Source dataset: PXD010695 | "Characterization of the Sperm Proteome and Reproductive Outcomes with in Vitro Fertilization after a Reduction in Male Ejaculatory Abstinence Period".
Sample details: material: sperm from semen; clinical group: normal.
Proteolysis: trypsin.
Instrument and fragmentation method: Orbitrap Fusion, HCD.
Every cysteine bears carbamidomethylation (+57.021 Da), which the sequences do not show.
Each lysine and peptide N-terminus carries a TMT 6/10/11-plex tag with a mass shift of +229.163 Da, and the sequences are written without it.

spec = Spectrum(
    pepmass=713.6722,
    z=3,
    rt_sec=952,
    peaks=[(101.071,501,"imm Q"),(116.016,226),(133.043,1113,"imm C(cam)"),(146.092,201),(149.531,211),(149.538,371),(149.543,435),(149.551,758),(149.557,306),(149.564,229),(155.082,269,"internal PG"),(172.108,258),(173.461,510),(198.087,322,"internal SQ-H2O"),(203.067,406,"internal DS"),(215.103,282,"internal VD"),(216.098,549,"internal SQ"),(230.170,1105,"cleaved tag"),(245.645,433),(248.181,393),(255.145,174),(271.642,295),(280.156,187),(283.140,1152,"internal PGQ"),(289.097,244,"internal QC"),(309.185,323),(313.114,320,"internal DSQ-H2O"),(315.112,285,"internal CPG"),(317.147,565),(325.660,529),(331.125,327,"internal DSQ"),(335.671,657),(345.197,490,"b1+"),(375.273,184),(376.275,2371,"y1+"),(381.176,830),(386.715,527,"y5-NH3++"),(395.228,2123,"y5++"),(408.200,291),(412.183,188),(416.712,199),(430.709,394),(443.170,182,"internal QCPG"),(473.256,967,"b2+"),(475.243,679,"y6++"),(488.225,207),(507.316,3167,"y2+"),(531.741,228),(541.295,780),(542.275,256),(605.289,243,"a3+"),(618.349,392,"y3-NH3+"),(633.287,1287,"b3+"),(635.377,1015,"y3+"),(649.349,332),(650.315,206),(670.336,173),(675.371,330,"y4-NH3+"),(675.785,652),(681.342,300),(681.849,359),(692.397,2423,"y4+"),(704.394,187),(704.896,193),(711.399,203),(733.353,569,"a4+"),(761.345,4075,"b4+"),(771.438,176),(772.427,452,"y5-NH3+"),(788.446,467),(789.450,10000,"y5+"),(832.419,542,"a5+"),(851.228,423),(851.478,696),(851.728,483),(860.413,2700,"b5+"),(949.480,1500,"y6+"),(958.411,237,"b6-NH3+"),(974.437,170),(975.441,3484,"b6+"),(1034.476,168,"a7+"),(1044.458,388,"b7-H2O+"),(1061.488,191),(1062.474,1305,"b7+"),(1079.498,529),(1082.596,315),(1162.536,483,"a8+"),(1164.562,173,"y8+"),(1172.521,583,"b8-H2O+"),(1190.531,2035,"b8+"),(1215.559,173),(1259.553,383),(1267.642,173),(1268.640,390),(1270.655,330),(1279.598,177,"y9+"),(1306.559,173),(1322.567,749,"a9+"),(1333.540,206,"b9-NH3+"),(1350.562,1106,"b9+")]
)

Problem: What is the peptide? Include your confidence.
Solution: DQCQVDSQCPGQMK
Certainty: 99%
Could also be: none

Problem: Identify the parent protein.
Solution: WAP four-disulfide core domain protein 2 (WFDC2, Q14508), residues 95 to 108.

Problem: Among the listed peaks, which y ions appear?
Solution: y1, y2, y3, y4, y5, y6, y8 and y9.